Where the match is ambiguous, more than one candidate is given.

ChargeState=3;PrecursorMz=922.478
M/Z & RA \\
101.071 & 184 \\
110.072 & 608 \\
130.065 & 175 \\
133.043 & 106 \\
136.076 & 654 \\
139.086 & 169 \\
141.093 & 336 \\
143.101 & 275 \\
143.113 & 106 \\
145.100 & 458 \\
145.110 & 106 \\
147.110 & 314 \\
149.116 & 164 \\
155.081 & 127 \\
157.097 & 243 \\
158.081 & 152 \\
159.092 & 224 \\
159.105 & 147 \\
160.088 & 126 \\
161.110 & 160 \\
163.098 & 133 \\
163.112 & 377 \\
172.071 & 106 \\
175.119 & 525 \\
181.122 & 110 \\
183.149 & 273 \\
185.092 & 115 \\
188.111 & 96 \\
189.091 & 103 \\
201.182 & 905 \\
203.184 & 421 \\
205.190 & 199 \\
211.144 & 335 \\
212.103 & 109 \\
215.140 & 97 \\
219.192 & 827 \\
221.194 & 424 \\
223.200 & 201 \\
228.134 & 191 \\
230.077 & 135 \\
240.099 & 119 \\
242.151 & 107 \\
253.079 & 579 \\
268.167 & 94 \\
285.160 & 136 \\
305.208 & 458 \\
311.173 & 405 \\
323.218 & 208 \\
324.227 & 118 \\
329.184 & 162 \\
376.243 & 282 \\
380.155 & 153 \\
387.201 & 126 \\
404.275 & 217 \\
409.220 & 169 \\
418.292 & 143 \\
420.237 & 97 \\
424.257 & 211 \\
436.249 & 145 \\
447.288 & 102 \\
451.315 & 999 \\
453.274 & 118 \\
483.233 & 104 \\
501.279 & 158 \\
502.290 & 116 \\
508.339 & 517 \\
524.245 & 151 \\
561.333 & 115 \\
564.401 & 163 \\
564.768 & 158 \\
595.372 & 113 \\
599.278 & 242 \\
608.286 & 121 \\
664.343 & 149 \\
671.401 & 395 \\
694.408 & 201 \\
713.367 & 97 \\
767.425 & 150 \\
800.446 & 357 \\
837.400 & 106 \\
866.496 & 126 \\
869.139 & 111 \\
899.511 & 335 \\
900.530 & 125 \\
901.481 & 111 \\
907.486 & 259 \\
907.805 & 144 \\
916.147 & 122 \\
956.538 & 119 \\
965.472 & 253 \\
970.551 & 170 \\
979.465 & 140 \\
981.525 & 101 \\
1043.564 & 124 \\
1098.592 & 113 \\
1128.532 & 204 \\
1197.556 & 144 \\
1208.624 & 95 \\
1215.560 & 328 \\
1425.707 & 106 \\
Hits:
  (itraq8)-AANM(ox)EQYSPLIEQAVEYGK(itraq8) (99%)
Molecular formula: C108[13C]14H193N29[15N]2O39S; Theoretical neutral mass: 2764.4203 Da; Bonds covered: 15 of 18; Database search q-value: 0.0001; Order not shown by the fragments: M4-E5, P9-L10, I11-E12
Peak labels: imm(Q) = 101.071; imm(Y) = 136.076; PLI internal = 324.227; b1 = 376.243; b2 = 447.288; y1 = 451.315; y2 = 508.339; b3 = 561.333; y3 = 671.401; y11-NH3++ = 767.425; y4 = 800.446; b5 = 837.400; y5 = 899.511; b6 = 965.472; y6 = 970.551; y7 = 1098.592; b7 = 1128.532; b8-H2O = 1197.556; b8 = 1215.560; b10 = 1425.707

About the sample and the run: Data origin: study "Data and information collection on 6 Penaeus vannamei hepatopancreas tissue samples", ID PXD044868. The sample is from Penaeus vannamei. Digestion: trypsin. These spectra were measured on Q Exactive HF.